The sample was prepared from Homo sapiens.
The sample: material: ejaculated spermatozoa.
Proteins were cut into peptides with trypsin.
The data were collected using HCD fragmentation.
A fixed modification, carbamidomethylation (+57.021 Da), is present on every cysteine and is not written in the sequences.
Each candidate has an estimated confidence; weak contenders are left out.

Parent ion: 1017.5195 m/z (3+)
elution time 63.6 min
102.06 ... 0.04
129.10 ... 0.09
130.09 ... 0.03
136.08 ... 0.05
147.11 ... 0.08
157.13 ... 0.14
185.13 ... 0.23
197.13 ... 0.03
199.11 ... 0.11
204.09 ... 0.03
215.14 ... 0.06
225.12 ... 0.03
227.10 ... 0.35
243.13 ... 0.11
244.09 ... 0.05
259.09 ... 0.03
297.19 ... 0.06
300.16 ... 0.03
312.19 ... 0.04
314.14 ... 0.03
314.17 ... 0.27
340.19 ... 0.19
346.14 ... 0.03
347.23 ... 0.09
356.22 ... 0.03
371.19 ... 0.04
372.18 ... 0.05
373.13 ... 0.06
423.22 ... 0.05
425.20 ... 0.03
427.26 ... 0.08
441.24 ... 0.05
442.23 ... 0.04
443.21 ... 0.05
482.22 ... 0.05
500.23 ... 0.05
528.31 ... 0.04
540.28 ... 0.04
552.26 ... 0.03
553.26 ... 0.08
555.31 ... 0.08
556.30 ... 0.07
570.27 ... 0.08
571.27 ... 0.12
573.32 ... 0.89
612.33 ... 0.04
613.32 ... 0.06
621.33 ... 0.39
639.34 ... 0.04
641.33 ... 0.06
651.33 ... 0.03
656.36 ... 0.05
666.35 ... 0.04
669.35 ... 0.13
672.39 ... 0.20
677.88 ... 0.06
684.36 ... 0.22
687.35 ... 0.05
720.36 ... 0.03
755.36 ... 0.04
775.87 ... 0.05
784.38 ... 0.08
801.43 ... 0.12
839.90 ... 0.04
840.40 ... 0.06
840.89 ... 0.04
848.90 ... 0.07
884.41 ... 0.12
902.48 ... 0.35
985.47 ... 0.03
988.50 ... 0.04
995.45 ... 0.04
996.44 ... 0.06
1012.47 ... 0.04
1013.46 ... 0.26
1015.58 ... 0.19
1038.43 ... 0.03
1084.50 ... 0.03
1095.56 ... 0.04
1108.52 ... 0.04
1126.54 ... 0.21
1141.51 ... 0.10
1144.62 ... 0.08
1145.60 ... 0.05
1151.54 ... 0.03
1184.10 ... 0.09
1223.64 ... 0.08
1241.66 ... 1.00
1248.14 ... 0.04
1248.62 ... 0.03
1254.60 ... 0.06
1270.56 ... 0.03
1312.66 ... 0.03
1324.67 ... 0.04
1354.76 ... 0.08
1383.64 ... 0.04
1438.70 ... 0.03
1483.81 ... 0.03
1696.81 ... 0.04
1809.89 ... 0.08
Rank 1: ALELEGAPAKDQTNEELPEITEVPESIK, confident, 99%
Formula: C132H216N32O50 | Precursor error: +0.8 ppm | Share of listed intensity explained: 76% | Backbone bonds with an ion: 21 of 27 | Residues whose order the peaks leave open: A1-L2, P8-D11, P24-E25, S26-I27
Fragment ions: 1241.66 -> y11; 573.32 -> y5; 621.33 -> y11++; 902.48 -> y8; 227.10 -> int PE; 314.17 -> b3; 185.13 -> b2; 684.36 -> b7; 672.39 -> y6; 1015.58 -> y9; 340.19 -> int ELP; 157.13 -> a2; 669.35 -> int PEITEV; 801.43 -> y7; 243.13 -> int LE; 199.11 -> int PE-CO; 1184.10 -> y21++; 347.23 -> y3; 129.10 -> y1-H2O; 1809.89 -> b17; 427.26 -> b4; 1144.62 -> y10; 1354.76 -> y12; 784.38 -> b15++; 147.11 -> y1; 555.31 -> y5-H2O; 1223.64 -> b12; 556.30 -> b5; 848.90 -> b16++; 215.14 -> int IT; 297.19 -> int PAK; 613.32 -> b6; 840.40 -> b16-NH3++; 373.13 -> int NEE; 677.88 -> y12++; 441.24 -> int PEIT; 656.36 -> a7; 775.87 -> b15-NH3++; 372.18 -> int ELE; 244.09 -> int DQ; 1095.56 -> b11; 839.90 -> b16-H2O++; 102.06 -> imm. E; 1248.14 -> y23++; 612.33 -> y11-H2O++; 371.19 -> int LEGA; 1696.81 -> b16; 1324.67 -> b13; 528.31 -> a5; 540.28 -> int PAKDQ; 666.35 -> b7-H2O; 259.09 -> int EE; 300.16 -> int LEG; 314.14 -> int PES; 1312.66 -> y24++; 1438.70 -> b14; 130.09 -> y1-NH3; 225.12 -> int LE-H2O; 356.22 -> int LEL; 197.13 -> int VP